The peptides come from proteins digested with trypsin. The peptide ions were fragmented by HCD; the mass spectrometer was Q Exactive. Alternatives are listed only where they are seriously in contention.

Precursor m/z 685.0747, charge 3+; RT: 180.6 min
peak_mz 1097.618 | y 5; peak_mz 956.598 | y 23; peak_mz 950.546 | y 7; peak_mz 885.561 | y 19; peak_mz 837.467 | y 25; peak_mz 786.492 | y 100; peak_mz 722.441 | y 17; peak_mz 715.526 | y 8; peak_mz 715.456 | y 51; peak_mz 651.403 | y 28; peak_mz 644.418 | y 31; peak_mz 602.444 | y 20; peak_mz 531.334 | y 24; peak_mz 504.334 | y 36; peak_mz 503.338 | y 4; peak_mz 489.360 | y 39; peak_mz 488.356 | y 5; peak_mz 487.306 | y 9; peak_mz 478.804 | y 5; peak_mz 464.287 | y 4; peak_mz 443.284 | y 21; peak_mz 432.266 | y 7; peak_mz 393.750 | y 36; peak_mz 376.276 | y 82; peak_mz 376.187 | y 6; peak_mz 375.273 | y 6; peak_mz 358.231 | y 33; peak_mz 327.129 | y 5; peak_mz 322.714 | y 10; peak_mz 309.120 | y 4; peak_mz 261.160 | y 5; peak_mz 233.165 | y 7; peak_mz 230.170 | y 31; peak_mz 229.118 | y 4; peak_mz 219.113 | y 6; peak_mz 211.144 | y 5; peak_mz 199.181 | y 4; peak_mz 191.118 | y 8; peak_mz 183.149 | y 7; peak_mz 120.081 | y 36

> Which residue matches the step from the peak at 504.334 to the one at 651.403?
The match is phenylalanine (F): gap 147.069, residue mass 147.068.

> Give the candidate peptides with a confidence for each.
[TMT6plex]-TTVLAAVAFLDAFQK[TMT6plex]
Conf.: 99%
Lower-ranked matches: none

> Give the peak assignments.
[(376.276, "y_1"), (504.334, "y_2"), (651.403, "y_3"), (722.441, "y_4"), (837.467, "y_5"), (950.546, "y_6"), (1097.618, "y_7"), (432.266, "b_2"), (531.334, "b_3"), (644.418, "b_4"), (715.456, "b_5"), (786.492, "b_6"), (885.561, "b_7"), (956.598, "b_8"), (487.306, "y_2-NH3"), (503.338, "a_3"), (191.118, "internal AF-CO"), (219.113, "internal AF"), (229.118, "internal LD"), (233.165, "internal FL-CO"), (261.160, "internal FL"), (376.187, "internal FLD"), (120.081, "immonium F"), (230.170, "cleaved tag")]

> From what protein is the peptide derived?
Protein MTSS 2 (MTSS2, Q765P7), residues 45 to 59.

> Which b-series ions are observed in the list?
b2, b3, b4, b5, b6, b7 and b8.

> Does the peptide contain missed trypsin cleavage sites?
It has none.

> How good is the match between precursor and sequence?
With a calculated m/z of 685.0748, the error comes to -0.1 ppm.